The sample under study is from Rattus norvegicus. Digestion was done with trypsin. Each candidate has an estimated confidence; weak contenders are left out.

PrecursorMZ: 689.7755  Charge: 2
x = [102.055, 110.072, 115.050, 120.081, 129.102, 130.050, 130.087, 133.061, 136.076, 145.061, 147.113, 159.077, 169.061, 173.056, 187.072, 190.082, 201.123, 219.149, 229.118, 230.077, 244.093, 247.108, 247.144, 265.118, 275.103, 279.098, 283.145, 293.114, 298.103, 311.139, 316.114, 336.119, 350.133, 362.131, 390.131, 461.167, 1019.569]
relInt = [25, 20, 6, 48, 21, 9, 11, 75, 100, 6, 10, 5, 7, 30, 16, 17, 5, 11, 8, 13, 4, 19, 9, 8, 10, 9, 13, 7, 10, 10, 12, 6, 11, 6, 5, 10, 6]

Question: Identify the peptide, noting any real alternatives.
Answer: EGEYFVEYDGGN - firm

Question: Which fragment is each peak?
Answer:
133.061 → y1 +N
190.082 → y2 +G
362.131 → y4 +DG
187.072 → b2 +EG
316.114 → b3 +E
115.050 → y1-H2O
173.056 → y2-NH3
230.077 → y3-NH3
169.061 → b2-H2O
298.103 → b3-H2O
461.167 → b4-H2O
102.055 → a1
159.077 → a2
201.123 → int. VE-CO
219.149 → int. FV-CO
229.118 → int. VE
247.144 → int. FV
265.118 → int. EY-CO
275.103 → int. EY-H2O
279.098 → int. YD
283.145 → int. YF-CO
293.114 → int. EY
311.139 → int. YF
336.119 → int. YDG
350.133 → int. GEY
120.081 → Imm-F
136.076 → Imm-Y

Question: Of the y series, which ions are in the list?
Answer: y1, y2 and y4.

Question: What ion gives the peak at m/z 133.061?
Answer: Peak m/z 133.061 -> y1: the last residue (N), charge 1+.